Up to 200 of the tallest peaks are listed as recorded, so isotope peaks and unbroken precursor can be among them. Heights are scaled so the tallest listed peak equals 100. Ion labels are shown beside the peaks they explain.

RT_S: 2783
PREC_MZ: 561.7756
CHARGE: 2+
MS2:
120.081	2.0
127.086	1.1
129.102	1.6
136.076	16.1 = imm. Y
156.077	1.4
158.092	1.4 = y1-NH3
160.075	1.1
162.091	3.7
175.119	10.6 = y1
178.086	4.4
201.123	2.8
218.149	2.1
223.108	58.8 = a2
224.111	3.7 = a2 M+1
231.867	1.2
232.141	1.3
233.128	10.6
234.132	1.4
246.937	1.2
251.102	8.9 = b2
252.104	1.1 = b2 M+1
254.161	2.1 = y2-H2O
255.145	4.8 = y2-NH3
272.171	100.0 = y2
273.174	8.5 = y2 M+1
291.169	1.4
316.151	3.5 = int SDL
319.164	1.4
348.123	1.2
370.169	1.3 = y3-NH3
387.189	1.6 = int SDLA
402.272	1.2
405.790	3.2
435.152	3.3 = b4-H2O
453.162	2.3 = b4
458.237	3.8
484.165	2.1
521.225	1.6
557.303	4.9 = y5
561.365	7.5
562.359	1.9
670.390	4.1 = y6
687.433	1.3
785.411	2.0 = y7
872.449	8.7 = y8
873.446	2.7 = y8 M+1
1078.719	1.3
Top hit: SYSDLAVDPR (99%)
PTMs: none; Formula: C48H75N13O18; Cleavages seen: 6 of 9; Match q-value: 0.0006; Species: Salpingoeca rosetta; Precursor neutral mass: 1121.537 Da

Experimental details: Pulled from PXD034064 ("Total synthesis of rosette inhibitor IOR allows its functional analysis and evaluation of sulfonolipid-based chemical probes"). Photoaffinity probe (7.5 µM) labelling with UV crosslinking, then click chemistry to biotin-TAMRA. Streptavidin enrichment with on-bead trypsin/Lys-C digestion, or in-gel digestion. Nano-LC on a 50 cm C18 column, DDA on Q Exactive Plus/HF. Protein digestion was performed with trypsin.